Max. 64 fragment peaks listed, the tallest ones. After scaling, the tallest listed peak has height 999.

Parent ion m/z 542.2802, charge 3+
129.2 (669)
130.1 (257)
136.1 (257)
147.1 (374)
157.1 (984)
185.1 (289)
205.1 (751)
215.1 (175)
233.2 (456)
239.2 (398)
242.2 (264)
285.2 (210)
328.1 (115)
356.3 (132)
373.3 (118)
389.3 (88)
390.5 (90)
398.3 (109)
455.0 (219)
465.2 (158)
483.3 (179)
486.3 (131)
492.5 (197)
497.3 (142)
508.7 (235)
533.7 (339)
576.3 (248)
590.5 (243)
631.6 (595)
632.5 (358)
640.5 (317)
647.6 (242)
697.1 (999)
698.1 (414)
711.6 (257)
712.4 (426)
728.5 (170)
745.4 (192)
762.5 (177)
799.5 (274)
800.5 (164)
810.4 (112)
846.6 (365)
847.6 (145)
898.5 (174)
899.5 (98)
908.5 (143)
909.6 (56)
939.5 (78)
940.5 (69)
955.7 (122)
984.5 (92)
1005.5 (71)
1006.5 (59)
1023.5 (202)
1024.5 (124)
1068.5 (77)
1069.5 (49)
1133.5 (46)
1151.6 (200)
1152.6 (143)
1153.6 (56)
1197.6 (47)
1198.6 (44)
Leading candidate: TMIQKDLEKEFDK - firm, 99%
Modifications: none; Calculated monoisotopic mass: 1623.8178 Da; Error: +0.6 ppm; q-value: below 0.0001; From protein: Probable helicase senataxin (Setx, A2AKX3); Position in protein: 2329-2341; Precursor neutral mass: 1623.819 Da; Residues the ladder does not order: E8-D12
Matched peaks: 129.2 y1-H2O, 147.1 y1, 205.1 a2, 215.1 b2-H2O, 233.2 b2, 328.1 b3-H2O, 389.3 y6-H2O 2+, 398.3 y6 2+, 455.0 y7 2+, 465.2 y11 3+, 508.7 y12 3+, 576.3 y9 2+, 640.5 y10 2+, 697.1 y11 2+, 762.5 y12 2+, 908.5 y7, 909.6 y7 isotope, 1005.5 y8-H2O, 1023.5 y8, 1024.5 y8 isotope, 1133.5 y9-H2O, 1151.6 y9, 1152.6 y9 isotope

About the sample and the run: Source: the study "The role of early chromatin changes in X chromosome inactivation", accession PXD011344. Taxonomy: Mus musculus. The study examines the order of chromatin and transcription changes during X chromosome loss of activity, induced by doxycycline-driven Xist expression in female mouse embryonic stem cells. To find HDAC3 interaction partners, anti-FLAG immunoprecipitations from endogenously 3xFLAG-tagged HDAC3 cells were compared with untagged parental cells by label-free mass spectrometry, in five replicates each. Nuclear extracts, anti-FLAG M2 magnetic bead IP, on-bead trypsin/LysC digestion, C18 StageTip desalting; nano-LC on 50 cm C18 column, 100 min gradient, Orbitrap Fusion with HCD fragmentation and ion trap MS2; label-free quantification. The sample: strain: TX1072 female embryonic stem cell line or derived clone; material: embryonic stem cell nuclear extract; extract: anti-FLAG immunoprecipitation, on-bead digest. Proteolysis: trypsin. Spectra from Orbitrap Fusion, fragmentation method HCD. Fragment masses are of low resolution, good to about 0.5 m/z.